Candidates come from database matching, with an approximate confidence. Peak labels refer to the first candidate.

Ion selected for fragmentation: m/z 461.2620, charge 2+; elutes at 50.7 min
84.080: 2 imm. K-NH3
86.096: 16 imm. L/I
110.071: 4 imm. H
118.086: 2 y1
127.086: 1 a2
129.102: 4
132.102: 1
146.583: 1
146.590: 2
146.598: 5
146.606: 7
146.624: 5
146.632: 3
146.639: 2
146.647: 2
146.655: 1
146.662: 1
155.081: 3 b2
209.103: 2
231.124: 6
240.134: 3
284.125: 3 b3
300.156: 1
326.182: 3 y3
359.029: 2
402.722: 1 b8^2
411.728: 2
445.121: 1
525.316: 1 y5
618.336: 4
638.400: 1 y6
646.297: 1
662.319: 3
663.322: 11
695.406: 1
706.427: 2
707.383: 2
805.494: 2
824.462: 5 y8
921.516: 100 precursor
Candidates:
* PGELAKHAV (prob. 99%)
Calculated monoisotopic mass: 920.5080 Da | Precursor error: +1.6 ppm | Matched intensity: 64% | Measured neutral mass: 920.509 Da | Order not shown by the fragments: A5-K6, H7-A8

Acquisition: Material from Homo sapiens was analysed. Experimental condition: run type: fraction series; strain: SK-N-MC expressing HLA-A*02:01; material: cells; health: Ewing sarcoma; treatment: untreated; extract: HLA class I peptides (bb7.2 immunoprecipitation); fraction: 10. Sample preparation did not include digestion with a protease. Data were collected on Orbitrap Fusion.